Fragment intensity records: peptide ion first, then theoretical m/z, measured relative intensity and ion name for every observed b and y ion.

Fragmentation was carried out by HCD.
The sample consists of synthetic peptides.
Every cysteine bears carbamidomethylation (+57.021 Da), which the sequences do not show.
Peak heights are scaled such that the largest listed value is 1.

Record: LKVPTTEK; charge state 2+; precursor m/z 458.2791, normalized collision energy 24
674.372/1.000 "y6"
575.304/0.790 "y5"
242.186/0.420 "b2"
341.255/0.260 "b3"
401.737/0.210 "y7++"
802.467/0.060 "y7"
147.113/0.020 "y1"
478.251/0.020 "y4"
769.445/0.020 "b7"
377.203/0.010 "y3"

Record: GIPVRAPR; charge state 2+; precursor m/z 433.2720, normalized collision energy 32
348.219/1.000 "y6++"
175.119/0.290 "y1"
695.431/0.260 "y6"
343.209/0.110 "y3"
171.113/0.090 "b2"
272.172/0.060 "y2"
523.335/0.050 "b5"
404.761/0.040 "y7++"
598.378/0.030 "y5"
250.159/0.020 "y4++"
268.166/0.020 "b3"
499.310/0.020 "y4"
594.372/0.020 "b6"
691.425/0.020 "b7"

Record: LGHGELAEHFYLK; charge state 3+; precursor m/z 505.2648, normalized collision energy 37
472.733/1.000 "b9++"
147.113/0.977 "y1"
260.197/0.506 "y2"
570.329/0.448 "y4"
807.400/0.414 "b8"
423.260/0.391 "y3"
494.236/0.356 "b5"
308.172/0.322 "b3"
354.197/0.322 "y5++"
707.388/0.230 "y5"
546.267/0.207 "b10++"
607.320/0.172 "b6"
678.357/0.161 "b7"
907.467/0.138 "y7"
836.430/0.126 "y6"
365.193/0.103 "b4"
454.237/0.092 "y7++"
510.779/0.092 "y8++"
603.811/0.092 "y10++"
944.458/0.092 "b9"
171.113/0.080 "b2"
1020.551/0.057 "y8"
672.341/0.046 "y11++"
1206.615/0.046 "y10"
627.799/0.034 "b11++"
418.719/0.023 "y6++"
247.622/0.011 "b5++"
404.203/0.011 "b8++"
700.852/0.011 "y12++"

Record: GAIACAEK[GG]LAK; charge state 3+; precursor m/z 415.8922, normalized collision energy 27
773.452/1.000 "y6"
467.245/0.820 "y7++"
502.763/0.800 "y8++"
933.482/0.450 "y7"
702.414/0.410 "y5"
129.066/0.310 "b2"
573.372/0.300 "y4"
147.113/0.260 "y1"
218.150/0.250 "y2"
1004.519/0.240 "y8"
559.305/0.230 "y9++"
331.234/0.190 "y3"
242.150/0.130 "b3"
313.187/0.040 "b4"
387.229/0.040 "y6++"
473.218/0.020 "b5"
544.255/0.010 "b6"

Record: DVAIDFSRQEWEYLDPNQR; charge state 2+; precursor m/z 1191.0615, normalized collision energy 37
514.273/1.000 "y4"
1867.850/0.100 "b15"
175.119/0.090 "y1"
286.140/0.080 "b3"
215.103/0.060 "b2"
303.178/0.030 "y2"
934.429/0.030 "b15++"
1133.548/0.030 "y18++"
1752.823/0.030 "b14"
904.452/0.020 "b8"
905.448/0.020 "y7"
1161.553/0.020 "b10"
1220.569/0.020 "y9"
1476.675/0.020 "b12"
1477.671/0.020 "y11"
629.300/0.010 "y5"

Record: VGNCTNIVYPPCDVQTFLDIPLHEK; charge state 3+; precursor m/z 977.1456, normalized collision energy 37
623.351/1.000 "y5"
413.214/0.500 "y3"
736.435/0.340 "y6"
954.980/0.250 "y16++"
136.074/0.210 "imm. Y"
851.462/0.150 "y7"
964.546/0.120 "y8"
1111.615/0.120 "y9"
1212.662/0.120 "y10"
759.345/0.110 "b7"
858.414/0.100 "b8"
271.140/0.080 "b3"
526.298/0.080 "y4"
1021.477/0.080 "b9"
276.155/0.070 "y2"
431.171/0.070 "b4"
646.261/0.070 "b6"
1340.721/0.060 "y11"
1811.900/0.040 "y15"
532.218/0.030 "b5"
1439.789/0.030 "y12"
147.113/0.020 "y1"
157.097/0.020 "b2"
1554.816/0.010 "y13"

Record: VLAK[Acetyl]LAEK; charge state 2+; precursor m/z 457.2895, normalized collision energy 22
701.419/1.000 "y6"
213.160/0.340 "b2"
814.503/0.180 "y7"
407.755/0.120 "y7++"
630.382/0.100 "y5"
351.213/0.050 "y6++"
284.197/0.040 "b3"
460.277/0.040 "y4"
147.113/0.030 "y1"
347.193/0.030 "y3"
276.155/0.020 "y2"
454.302/0.020 "b4"
567.386/0.010 "b5"
638.424/0.010 "b6"
767.466/0.010 "b7"

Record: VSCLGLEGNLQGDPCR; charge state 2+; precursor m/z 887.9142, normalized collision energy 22
432.202/1.000 "y3"
1016.458/0.857 "y9"
1145.500/0.643 "y10"
604.251/0.607 "y5"
1315.606/0.607 "y12"
794.864/0.536 "y14++"
1343.626/0.500 "b13"
732.309/0.393 "y6"
759.371/0.393 "b7"
1171.578/0.322 "b11"
630.328/0.250 "b6"
460.222/0.214 "b4"
1043.519/0.214 "b10"
347.138/0.179 "b3"
838.380/0.179 "y15++"
845.393/0.179 "y7"
1258.584/0.179 "y11"
547.229/0.143 "y4"
959.436/0.143 "y8"
1428.690/0.143 "y13"
517.244/0.107 "b5"
714.849/0.107 "y13++"
930.435/0.107 "b9"
175.119/0.071 "y1"
816.392/0.071 "b8"
1228.599/0.071 "b12"

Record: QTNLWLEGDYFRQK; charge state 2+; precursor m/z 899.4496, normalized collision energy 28
1155.579/1.000 "y9"
1341.659/0.800 "y10"
913.453/0.790 "y7"
1042.495/0.760 "y8"
741.404/0.350 "y5"
457.241/0.330 "b4"
230.114/0.240 "b2"
784.896/0.240 "y12++"
344.156/0.200 "b3"
1454.743/0.170 "y11"
1568.786/0.160 "y12"
643.320/0.150 "b5"
671.333/0.150 "y10++"
835.420/0.150 "y13++"
431.272/0.120 "y3"
756.404/0.110 "b6"
826.397/0.100 "b13++"
856.431/0.080 "y6"
885.446/0.080 "b7"
727.875/0.070 "y11++"
275.171/0.060 "y2"
578.341/0.060 "y4"
147.113/0.040 "y1"
1057.495/0.040 "b9"
1523.728/0.040 "b12"
762.367/0.030 "b12++"
1669.833/0.020 "y13"

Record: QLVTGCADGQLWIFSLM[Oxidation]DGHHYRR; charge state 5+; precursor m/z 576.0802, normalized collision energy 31
717.838/1.000 "y11++"
774.380/0.660 "y12++"
413.215/0.460 "y6++"
867.420/0.460 "y13++"
644.304/0.450 "y10++"
923.962/0.190 "y14++"
341.218/0.170 "b3"
659.318/0.160 "b6"
175.119/0.150 "y1"
242.150/0.140 "b2"
825.423/0.130 "y6"
499.287/0.120 "b5"
600.788/0.120 "y9++"
544.246/0.100 "y8++"
442.266/0.070 "b4"
730.355/0.070 "b7"
470.728/0.060 "y7++"
478.895/0.040 "y11+++"
902.404/0.040 "b9"
1030.462/0.040 "b10"
845.382/0.030 "b8"
1143.546/0.030 "b11"

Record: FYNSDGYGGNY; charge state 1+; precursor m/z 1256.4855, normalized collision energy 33
311.139/1.000 "b2"
425.182/0.530 "b3"
296.124/0.390 "y2"
627.241/0.270 "b5"
410.167/0.240 "y4"
630.252/0.230 "y6"
745.279/0.210 "y7"
512.214/0.180 "b4"
684.262/0.180 "b6"
573.230/0.160 "y5"
353.146/0.110 "y3"
182.081/0.100 "y1"
847.326/0.070 "b7"
832.311/0.050 "y8"
904.347/0.030 "b8"
961.369/0.030 "b9"

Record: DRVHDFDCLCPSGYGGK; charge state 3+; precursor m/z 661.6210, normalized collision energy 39
665.325/1.000 "y7"
443.196/0.930 "b7++"
885.385/0.790 "b7"
312.148/0.780 "b5++"
623.290/0.740 "b5"
261.156/0.580 "y3"
481.241/0.470 "y5"
568.273/0.460 "y6"
508.263/0.410 "b4"
424.219/0.270 "y4"
272.135/0.240 "b2"
147.113/0.230 "y1"
254.635/0.230 "b4++"
523.211/0.210 "b8++"
385.683/0.200 "b6++"
825.356/0.200 "y8"
204.134/0.190 "y2"
770.358/0.180 "b6"
1045.416/0.140 "b8"
371.204/0.130 "b3"
333.166/0.070 "y7++"
1158.500/0.050 "b9"
413.182/0.040 "y8++"
938.440/0.040 "y9"
579.753/0.020 "b9++"
1098.471/0.020 "y10"

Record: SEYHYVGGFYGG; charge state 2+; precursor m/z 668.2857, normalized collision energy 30
1040.447/1.000 "b9"
296.124/0.540 "y3"
133.061/0.490 "y2"
893.379/0.470 "b8"
680.267/0.400 "b5"
779.336/0.380 "b6"
517.204/0.270 "b4"
836.357/0.120 "b7"
1203.510/0.100 "b10"
217.082/0.040 "b2"
520.727/0.040 "b9++"
443.193/0.020 "y4"
447.193/0.020 "b8++"
557.235/0.010 "y6"
956.426/0.010 "y9"